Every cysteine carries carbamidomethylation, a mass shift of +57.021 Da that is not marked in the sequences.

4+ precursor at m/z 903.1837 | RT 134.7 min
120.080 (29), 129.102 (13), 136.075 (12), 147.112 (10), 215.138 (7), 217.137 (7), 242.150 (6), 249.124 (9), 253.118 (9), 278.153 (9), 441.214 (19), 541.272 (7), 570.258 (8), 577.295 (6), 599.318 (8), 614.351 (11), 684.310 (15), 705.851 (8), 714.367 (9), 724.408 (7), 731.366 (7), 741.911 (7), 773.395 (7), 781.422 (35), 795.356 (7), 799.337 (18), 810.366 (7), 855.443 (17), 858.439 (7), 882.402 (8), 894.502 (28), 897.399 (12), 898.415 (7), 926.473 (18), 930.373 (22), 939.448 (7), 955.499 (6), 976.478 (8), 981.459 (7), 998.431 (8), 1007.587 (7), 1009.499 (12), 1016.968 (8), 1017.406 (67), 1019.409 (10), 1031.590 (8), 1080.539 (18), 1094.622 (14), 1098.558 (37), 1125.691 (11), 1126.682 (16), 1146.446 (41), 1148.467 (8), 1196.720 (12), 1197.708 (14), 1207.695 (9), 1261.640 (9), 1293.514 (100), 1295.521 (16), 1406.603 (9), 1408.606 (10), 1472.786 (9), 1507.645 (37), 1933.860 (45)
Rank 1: IKNENANAATALTDVTTQFVTIFESMDNEYMK
Match probability: 99%
Elemental formula: C156H245N39O55S2
Cleavages seen: 17 of 31
Marked peaks: F immonium (120.080) | y1-H2O (129.102) | Y immonium (136.075) | y1 (147.112) | LT internal (215.138) | y2 (278.153) | y3 (441.214) | b11-NH3++ (541.272) | y4 (570.258) | b5 (599.318) | y5 (684.310) | b14-NH3++ (705.851) | b14++ (714.367) | y13-NH3++ (795.356) | y6 (799.337) | b8 (855.443) | b9 (926.473) | y7 (930.373) | b10-H2O (1009.499) | y8 (1017.406) | b11-H2O (1080.539) | b11 (1098.558) | y9 (1146.446) | y10 (1293.514) | y11 (1406.603) | y12 (1507.645)

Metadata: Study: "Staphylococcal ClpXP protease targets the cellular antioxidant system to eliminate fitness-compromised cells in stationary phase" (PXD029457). The sample under study is from Staphylococcus aureus. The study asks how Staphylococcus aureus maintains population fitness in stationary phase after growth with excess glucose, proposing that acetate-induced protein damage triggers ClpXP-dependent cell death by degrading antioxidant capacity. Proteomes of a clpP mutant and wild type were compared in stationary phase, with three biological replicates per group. The protease used was trypsin. Data were collected on Orbitrap Fusion Lumos.